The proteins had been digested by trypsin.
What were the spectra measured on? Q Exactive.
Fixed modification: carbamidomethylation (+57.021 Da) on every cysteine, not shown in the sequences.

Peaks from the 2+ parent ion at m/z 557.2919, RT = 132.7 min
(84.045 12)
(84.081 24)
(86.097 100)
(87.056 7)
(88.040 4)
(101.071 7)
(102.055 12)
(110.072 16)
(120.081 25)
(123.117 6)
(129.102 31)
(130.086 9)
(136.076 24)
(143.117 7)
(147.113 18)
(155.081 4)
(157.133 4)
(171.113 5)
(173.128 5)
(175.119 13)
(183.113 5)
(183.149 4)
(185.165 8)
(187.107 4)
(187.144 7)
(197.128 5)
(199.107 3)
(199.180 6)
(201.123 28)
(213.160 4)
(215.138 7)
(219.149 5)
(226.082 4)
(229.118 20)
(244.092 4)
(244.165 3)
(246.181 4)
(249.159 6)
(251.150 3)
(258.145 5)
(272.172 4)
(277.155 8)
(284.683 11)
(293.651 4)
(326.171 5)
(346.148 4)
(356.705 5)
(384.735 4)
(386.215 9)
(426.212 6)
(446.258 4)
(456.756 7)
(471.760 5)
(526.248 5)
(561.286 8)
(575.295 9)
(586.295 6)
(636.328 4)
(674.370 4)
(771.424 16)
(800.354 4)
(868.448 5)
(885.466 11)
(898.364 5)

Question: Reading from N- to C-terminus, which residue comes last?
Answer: K, that is, lysine.

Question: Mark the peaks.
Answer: 147.113 (y1 +K), 246.181 (y2 +V), 446.258 (y4 +EA), 561.286 (y5 +D), 674.370 (y6 +L), 771.424 (y7 +P), 386.215 (y7^2), 885.466 (y8 +N), 229.118 (b2 +VE), 129.102 (y1-H2O), 130.086 (y1-NH3), 868.448 (y8-NH3), 201.123 (a2), 326.171 (PLD internal), 526.248 (PLDEA internal), 84.045 (imm(E-H2O)), 84.081 (imm(K-NH3)), 86.097 (imm(L/I)), 87.056 (imm(N)), 88.040 (imm(D)), 102.055 (imm(E))

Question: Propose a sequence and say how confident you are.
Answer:
1. VENPLDEAVK (confidence 99%)

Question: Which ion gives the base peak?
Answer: The signal at m/z 86.097 corresponds to imm(L/I), namely the immonium ion of leucine or isoleucine.

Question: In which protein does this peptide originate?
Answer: N-alpha-acetyltransferase 15, NatA auxiliary subunit b (naa15b, A0A0R4I9S5), residues 650 to 659.